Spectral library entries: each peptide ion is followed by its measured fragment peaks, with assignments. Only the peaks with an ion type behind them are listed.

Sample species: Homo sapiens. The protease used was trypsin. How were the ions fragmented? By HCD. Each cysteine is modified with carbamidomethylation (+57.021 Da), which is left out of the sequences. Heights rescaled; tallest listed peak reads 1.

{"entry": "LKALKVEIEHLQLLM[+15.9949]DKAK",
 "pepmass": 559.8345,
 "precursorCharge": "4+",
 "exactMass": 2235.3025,
 "m_z": [110.072, 129.103, 130.087, 147.113, 200.140, 218.150, 242.187, 295.212, 313.224, 346.246, 412.294, 461.271, 544.311, 581.353, 591.283, 608.306, 657.393, 665.718, 701.928, 708.421, 721.393, 727.910, 728.412, 770.476, 792.434, 834.475, 962.537, 1075.619],
 "height": [0.042, 1.000, 0.086, 0.102, 0.027, 0.132, 0.115, 0.027, 0.038, 0.069, 0.026, 0.037, 0.072, 0.071, 0.025, 0.091, 0.058, 0.069, 0.032, 0.032, 0.089, 0.030, 0.033, 0.030, 0.031, 0.060, 0.031, 0.027],
 "ann": ["imm(H)", "y1-H2O", "y1-NH3", "y1", "y2-H2O", "y2", "b2", "b3-H2O", "b3", "y3", "int(ALKV)", "y4", "y5-CH4SO", "b10^2+", "y5-NH3", "y5", "y6-CH4SO", "y17^3+", "b12^2+", "y18^3+", "y6", "y12^2+", "y12^2+ isotope", "y7-CH4SO", "y13^2+", "y7", "y8", "y9"]}
Match confidence: 99%

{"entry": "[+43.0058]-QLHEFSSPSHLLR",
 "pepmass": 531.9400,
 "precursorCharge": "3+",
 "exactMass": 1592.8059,
 "m_z": [110.072, 112.087, 120.081, 144.077, 157.097, 158.092, 172.072, 175.119, 185.092, 223.154, 249.097, 251.150, 267.109, 269.676, 288.204, 313.193, 361.719, 380.194, 396.230, 401.287, 422.213, 435.237, 534.229, 538.348, 551.260, 625.377, 655.341, 698.327, 722.431, 809.461, 879.461, 896.496, 1043.563],
 "height": [1.000, 0.069, 0.493, 0.124, 0.091, 0.093, 0.314, 0.559, 0.087, 0.107, 0.062, 0.192, 0.190, 0.264, 0.154, 0.104, 0.208, 0.076, 0.065, 0.356, 0.117, 0.071, 0.131, 0.305, 0.094, 0.327, 0.066, 0.065, 0.367, 0.103, 0.066, 0.155, 0.139],
 "ann": ["imm(H)", "imm(R-NH3)", "imm(F)", "a1", "int(SP-CO)", "y1-NH3", "b1", "y1", "int(SP)", "int(LH-CO)", "int(HE-H2O)", "int(LH)", "int(HE)", "y4^2+", "y2", "y5^2+", "y6^2+", "int(LHE)", "y7-H2O^2+", "y3", "b3", "int(PSHL)", "b4-NH3", "y4", "b4", "y5", "y11^2+", "b5", "y6", "y7", "y8-NH3", "y8", "y9"]}
Match confidence: 90%

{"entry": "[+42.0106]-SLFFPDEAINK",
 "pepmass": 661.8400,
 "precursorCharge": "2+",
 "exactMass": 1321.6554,
 "m_z": [120.081, 129.103, 130.087, 147.114, 213.088, 215.140, 225.124, 243.135, 245.077, 261.158, 316.114, 342.132, 362.208, 374.243, 390.204, 393.704, 413.168, 445.279, 467.238, 526.254, 574.322, 640.293, 689.344, 769.376, 786.402, 915.464, 933.472, 1080.536],
 "height": [0.648, 0.057, 0.012, 0.035, 0.059, 0.014, 0.596, 0.408, 0.012, 0.200, 0.015, 0.117, 0.130, 0.090, 0.428, 0.135, 0.293, 0.103, 0.045, 0.126, 0.123, 0.047, 0.065, 0.062, 1.000, 0.013, 0.354, 0.088],
 "ann": ["imm(F)", "y1-H2O", "y1-NH3", "y1", "int(PD)", "a2", "b2-H2O", "b2", "int(DE)", "y2", "int(DEA)", "int(PDE)", "a3", "y3", "b3", "y7^2+", "int(PDEA)", "y4", "y8^2+", "int(PDEAI)", "y5", "int(PDEAIN)", "y6", "y7-NH3", "y7", "y8-H2O", "y8", "y9"]}
Match confidence: 99%

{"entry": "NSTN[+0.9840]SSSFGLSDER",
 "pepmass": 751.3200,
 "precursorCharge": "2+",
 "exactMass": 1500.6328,
 "m_z": [174.087, 175.118, 185.056, 202.082, 245.074, 285.119, 304.160, 506.217, 650.780, 676.323, 823.390, 910.425, 997.448, 1084.479, 1199.526],
 "height": [0.123, 0.290, 0.095, 0.371, 0.080, 0.093, 1.000, 0.350, 0.089, 0.884, 0.550, 0.333, 0.491, 0.344, 0.432],
 "ann": ["a2", "y1", "b2-NH3", "b2", "int(DE)", "b3-H2O", "y2", "y4", "y12^2+", "y6", "y7", "y8", "y9", "y10", "y11"]}
Match confidence: 99%

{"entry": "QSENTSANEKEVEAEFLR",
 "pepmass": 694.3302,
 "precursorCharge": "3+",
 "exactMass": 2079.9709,
 "m_z": [171.076, 175.119, 188.103, 189.087, 198.087, 199.072, 216.097, 217.081, 226.081, 240.133, 244.092, 258.143, 288.203, 315.130, 327.129, 435.271, 441.171, 543.203, 560.805, 564.313, 600.758, 601.256, 635.350, 682.339, 682.842, 688.328, 700.287, 717.864, 746.389, 761.377, 764.389, 811.904, 859.927, 860.411, 863.459, 868.921, 933.453, 933.951, 943.372, 974.496, 992.501, 1120.593, 1249.635, 1346.663, 1363.680],
 "height": [0.403, 0.374, 0.172, 0.050, 0.253, 0.289, 0.373, 0.063, 0.174, 0.256, 0.157, 0.058, 0.135, 0.048, 0.142, 0.257, 0.125, 0.162, 0.098, 0.235, 0.064, 0.111, 0.731, 0.052, 0.052, 0.166, 0.059, 0.064, 0.118, 0.250, 1.000, 0.222, 0.047, 0.133, 0.792, 0.130, 0.055, 0.102, 0.160, 0.158, 0.966, 0.325, 0.109, 0.053, 0.103],
 "ann": ["int(TS-H2O)", "y1", "a2", "int(TS)", "b2-H2O", "b2-NH3", "b2", "int(SE)", "int(EN-H2O)", "int(EK-H2O)", "int(EN)", "int(EK)", "y2", "int(ANE)", "b3-H2O", "y3", "b4-H2O", "b5-NH3", "y9^2+", "y4", "b11-H2O^2+", "b11-NH3^2+", "y5", "y11^2+", "y11^2+ isotope", "precursor-H2O^3+", "b7-H2O", "y12^2+", "y6-H2O", "y13^2+", "y6", "y14^2+", "y15-H2O^2+", "y15-NH3^2+", "y7", "y15^2+", "y16^2+", "y16^2+ isotope", "b9-H2O", "y8-H2O", "y8", "y9", "y10", "y11-NH3", "y11"]}
Match confidence: 99%